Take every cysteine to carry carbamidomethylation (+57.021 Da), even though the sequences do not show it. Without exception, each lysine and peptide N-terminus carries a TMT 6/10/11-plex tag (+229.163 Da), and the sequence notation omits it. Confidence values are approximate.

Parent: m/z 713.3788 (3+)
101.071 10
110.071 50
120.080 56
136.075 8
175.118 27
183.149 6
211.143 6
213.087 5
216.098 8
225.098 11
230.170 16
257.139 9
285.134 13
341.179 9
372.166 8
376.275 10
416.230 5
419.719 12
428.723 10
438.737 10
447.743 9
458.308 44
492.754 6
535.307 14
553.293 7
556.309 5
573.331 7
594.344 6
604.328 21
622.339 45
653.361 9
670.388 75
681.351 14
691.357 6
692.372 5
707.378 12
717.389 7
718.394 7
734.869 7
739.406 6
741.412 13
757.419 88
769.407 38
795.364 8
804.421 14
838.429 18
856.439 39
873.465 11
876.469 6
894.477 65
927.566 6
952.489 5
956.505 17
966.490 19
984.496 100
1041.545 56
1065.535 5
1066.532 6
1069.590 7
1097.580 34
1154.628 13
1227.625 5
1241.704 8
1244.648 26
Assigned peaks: y1 +R at 175.12; y4 +LAV at 458.31; y5 +D at 573.33; y6 +P at 670.39; y7 +S at 757.42; y8 +H at 894.48; y8++ at 447.74; y9 +F at 1041.55; y10 +I at 1154.63; b3 +GFT at 535.31; b4 +S at 622.34; b5 +F at 769.41; b6 +S at 856.44; b7 +Q at 984.50; b8 +I at 1097.58; b9 +F at 1244.65; b10++ +H at 691.36; b11++ +S at 734.87; y5-NH3 at 556.31; y6-NH3 at 653.36; y7-H2O at 739.41; y8-H2O at 876.47; y8-H2O++ at 438.74; b4-H2O at 604.33; b6-H2O at 838.43; b7-H2O at 966.49; b9-NH3 at 1227.63; a4 at 594.34; a5 at 741.41; a7 at 956.51; a8 at 1069.59; precursor-H2O+++ at 707.38; int PD at 213.09; int SQ at 216.10; int HS at 225.10; int FH-CO at 257.14; int FH at 285.13; int FHS at 372.17; Imm-Q at 101.07; Imm-H at 110.07; Imm-F at 120.08; intact tag at 230.17
Plausible peptides:
1. GFTSFSQIFHSPDLAVR - 99%
Mods: only the fixed ones; Calculated monoisotopic mass: 2137.1159 Da; Share of listed intensity explained: 85%; Backbone bonds with an ion: 12 of 16; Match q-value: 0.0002; Source protein: Serpin domain-containing protein (SERPING1, A0ABI7Y7Z6); Protein positions: 229-245; Taxon: Felis catus; Observed mass: 2137.115 Da

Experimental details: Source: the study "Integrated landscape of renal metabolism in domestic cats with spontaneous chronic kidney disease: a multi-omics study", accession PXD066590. The sample was prepared from Felis catus. Recorded for this sample: material: kidney medulla. Digestion enzyme: trypsin. These spectra were measured on Orbitrap Fusion Lumos.